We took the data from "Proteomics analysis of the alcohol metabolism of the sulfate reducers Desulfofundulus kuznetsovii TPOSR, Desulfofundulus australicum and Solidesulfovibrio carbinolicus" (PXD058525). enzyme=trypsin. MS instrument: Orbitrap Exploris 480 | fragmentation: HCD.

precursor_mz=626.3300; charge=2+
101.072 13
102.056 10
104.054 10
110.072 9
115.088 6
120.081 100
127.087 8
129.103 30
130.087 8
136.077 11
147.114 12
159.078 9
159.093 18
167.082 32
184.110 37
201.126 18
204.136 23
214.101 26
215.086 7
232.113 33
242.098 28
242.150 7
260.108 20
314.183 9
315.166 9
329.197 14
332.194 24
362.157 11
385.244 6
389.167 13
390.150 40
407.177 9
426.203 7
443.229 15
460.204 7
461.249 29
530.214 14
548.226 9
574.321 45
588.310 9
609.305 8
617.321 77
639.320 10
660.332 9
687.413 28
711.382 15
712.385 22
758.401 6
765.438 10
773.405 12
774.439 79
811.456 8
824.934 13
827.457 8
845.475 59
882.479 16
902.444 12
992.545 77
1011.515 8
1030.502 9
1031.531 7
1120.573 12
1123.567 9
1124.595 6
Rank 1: QMFASLLEQGK (confidence 0.99)
Formula: C55H90N14O17S | Calculated monoisotopic mass: 1250.6329 Da | Precursor error: +10.0 ppm | Explained intensity: 67% | Bond coverage: 8 of 10 | Protein: GTPase (C3Y92_02515, A0A4P6HY05) | Residues: 280-290
Annotated peaks:
101.072 13 a1+
102.056 10 Imm-E
104.054 10 Imm-M
110.072 9 ?
115.088 6 ?
120.081 100 Imm-F
127.087 8 ?
129.103 30 y1-H2O+
130.087 8 y1-NH3+
136.077 11 ?
147.114 12 y1+
159.078 9 int(AS)
159.093 18 ?
167.082 32 ?
184.110 37 ?
201.126 18 int(SL)
204.136 23 y2+
214.101 26 ?
215.086 7 ?
232.113 33 a2+
242.098 28 b2-H2O+
242.150 7 ?
260.108 20 b2+
314.183 9 y3-H2O+
315.166 9 y3-NH3+
329.197 14 ?
332.194 24 y3+
362.157 11 ?
385.244 6 int(ASLL)
389.167 13 b3-H2O+
390.150 40 b3-NH3+
407.177 9 b3+
426.203 7 ?
443.229 15 y4-H2O+
460.204 7 b4-H2O+
461.249 29 ?
530.214 14 ?
548.226 9 ?
574.321 45 y5+
588.310 9 ?
609.305 8 ?
617.321 77 parent-H2O++
639.320 10 ?
660.332 9 ?
687.413 28 y6+
711.382 15 ?
712.385 22 ?
758.401 6 ?
765.438 10 ?
773.405 12 b7-H2O+
774.439 79 y7+
811.456 8 ?
824.934 13 ?
827.457 8 ?
845.475 59 y8+
882.479 16 ?
902.444 12 b8-H2O+
992.545 77 y9+
1011.515 8 ?
1030.502 9 b9-H2O+
1031.531 7 ?
1120.573 12 ?
1123.567 9 ?
1124.595 6 ?